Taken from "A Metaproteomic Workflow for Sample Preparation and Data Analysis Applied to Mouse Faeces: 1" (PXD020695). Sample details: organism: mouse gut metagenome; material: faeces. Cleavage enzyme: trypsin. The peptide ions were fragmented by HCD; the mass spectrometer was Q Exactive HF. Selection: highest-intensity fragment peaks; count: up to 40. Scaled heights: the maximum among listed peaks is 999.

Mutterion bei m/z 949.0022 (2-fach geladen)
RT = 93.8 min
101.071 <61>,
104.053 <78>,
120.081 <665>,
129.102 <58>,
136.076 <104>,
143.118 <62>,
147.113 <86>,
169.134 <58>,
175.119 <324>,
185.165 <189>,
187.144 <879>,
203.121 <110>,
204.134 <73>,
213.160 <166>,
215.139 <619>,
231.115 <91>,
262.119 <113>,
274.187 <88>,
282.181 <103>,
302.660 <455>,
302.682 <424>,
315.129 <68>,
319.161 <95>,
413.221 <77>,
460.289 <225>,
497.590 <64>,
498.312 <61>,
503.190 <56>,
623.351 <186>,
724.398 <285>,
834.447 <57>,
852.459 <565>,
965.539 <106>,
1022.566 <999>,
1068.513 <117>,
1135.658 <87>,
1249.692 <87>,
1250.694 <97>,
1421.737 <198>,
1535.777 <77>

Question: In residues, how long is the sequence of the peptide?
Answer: 17 residues long.

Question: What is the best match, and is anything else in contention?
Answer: TLFNGDNLGLQTYSVVR (prob. 90%)

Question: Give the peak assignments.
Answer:
y9 1022.566
a2 187.144
Imm-F 120.081
b2 215.139
y7 852.459
y1 175.119
y6 724.398
y4 460.289
y13 1421.737
y5 623.351
int. FN 262.119
y8 965.539
Imm-Y 136.076
y11 isotope 1250.694
y2 274.187
y11 1249.692
y10 1135.658
y14 1535.777
Imm-Q 101.071
y7-H2O 834.447

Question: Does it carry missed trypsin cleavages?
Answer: No site was missed.

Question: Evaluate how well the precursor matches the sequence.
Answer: Compared with the calculated m/z (948.9943), the error amounts to +8.3 ppm.

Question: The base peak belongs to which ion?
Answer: The ion y9 gives the peak at m/z 1022.566; it corresponds to the last 9 residues (GLQTYSVVR), charge 1+.